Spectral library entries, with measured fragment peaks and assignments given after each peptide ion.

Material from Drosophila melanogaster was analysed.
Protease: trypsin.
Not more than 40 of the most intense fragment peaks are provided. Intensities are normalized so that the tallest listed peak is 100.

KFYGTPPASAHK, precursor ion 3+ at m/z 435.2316
110.0714 98 immonium H
120.0809 31 immonium F
129.1024 59 y1-H2O
130.0865 35 y1-NH3
136.0759 89 immonium Y
147.1130 50 y1
173.1290 16
175.1194 59
185.0565 15
230.0780 24
237.1344 19
239.1624 15
277.1468 24
282.1207 21
284.1731 22 y2
285.1346 15
329.1952 28
362.7227 17
381.1905 17
393.1929 19
416.2275 100
440.2282 20
442.2426 16 y4
457.2527 39
464.2271 17 int PASAH
484.2215 14
501.2492 17
510.2342 37
513.2802 17 y5
521.2534 18
553.2833 34
558.3015 24
579.2940 31 b11^2+
597.3057 28 b5
609.3019 26
610.3297 64 y6
684.3034 15
700.3559 17
771.3829 19
943.4617 26
Confidence in the match: 99%